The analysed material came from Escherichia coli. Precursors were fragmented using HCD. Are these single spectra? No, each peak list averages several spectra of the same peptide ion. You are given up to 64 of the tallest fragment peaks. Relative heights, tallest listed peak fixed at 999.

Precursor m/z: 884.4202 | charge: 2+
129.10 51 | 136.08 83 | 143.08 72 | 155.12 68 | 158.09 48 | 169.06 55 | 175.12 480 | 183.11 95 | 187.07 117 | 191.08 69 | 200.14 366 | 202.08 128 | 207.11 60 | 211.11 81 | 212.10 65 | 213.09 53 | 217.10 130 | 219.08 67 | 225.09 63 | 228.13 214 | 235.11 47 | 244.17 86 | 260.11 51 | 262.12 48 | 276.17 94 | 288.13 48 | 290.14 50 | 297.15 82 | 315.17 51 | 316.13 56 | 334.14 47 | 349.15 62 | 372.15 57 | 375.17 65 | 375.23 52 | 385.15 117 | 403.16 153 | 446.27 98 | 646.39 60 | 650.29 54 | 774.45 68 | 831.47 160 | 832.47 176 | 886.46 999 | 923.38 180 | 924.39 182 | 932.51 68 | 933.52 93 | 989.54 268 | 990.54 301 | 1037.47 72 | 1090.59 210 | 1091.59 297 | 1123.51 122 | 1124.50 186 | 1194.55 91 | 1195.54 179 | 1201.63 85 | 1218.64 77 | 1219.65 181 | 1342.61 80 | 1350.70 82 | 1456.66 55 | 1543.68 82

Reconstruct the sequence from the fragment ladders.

Precursor m/z = 884.4202, charge = 2+, neutral mass = 1766.826 Da.

For the y series, read from the C-terminus and start from water plus a proton (19.018):
y1 175.12: +156.10 = R
y2 276.17: +101.05 = T
y3 375.23: +99.06 = V
y4 446.27: +71.04 = A
y6 646.39: +200.12 = possibly L/I + S, or T + V (order not shown)
y ion 774.45: +128.06 = possibly Q, or A + G (order not shown)
y ion 831.47: +57.02 = G
y ion 932.51: +101.04 = T
y ion 989.54: +57.03 = G
y ion 1090.59: +101.05 = T
y ion 1218.64: +128.05 = Q
The last y ion falls 549.19 short of MH+, which corresponds to residues not identified by this step

We read the b series from the N-terminus, starting from a proton (1.007):
b ion 169.06: +168.05 = residues not identified by this step
b ion 316.13: +147.07 = F
b ion 403.16: +87.03 = S

The complement of y 1218.64 lies 147.04 from b 403.16: M(+15.99)

The steps fix <168.05>FSM(ox)QTGTG<128.06><200.12>AVTR, where a mass stands for residues that they leave open.

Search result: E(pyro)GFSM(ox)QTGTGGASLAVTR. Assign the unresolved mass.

E(pyro)G weighs 168.053, for the gap of 168.05.
GA weighs 128.059, for the gap of 128.06.
SL weighs 200.116, for the gap of 200.12.
Total: 1766.826 Da calculated, 1766.826 Da from the precursor.

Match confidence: 0.99
Annotated peaks:
m/z 158.09: y1-NH3
m/z 169.06: b2
m/z 175.12: y1
m/z 276.17: y2
m/z 288.13: a3
m/z 316.13: b3
m/z 375.17: a4
m/z 375.23: y3
m/z 385.15: b4-H2O
m/z 403.16: b4
m/z 446.27: y4
m/z 646.39: y6
m/z 774.45: y8
m/z 831.47: y9
m/z 932.51: y10
m/z 989.54: y11
m/z 990.54: y11 13C
m/z 1090.59: y12
m/z 1218.64: y13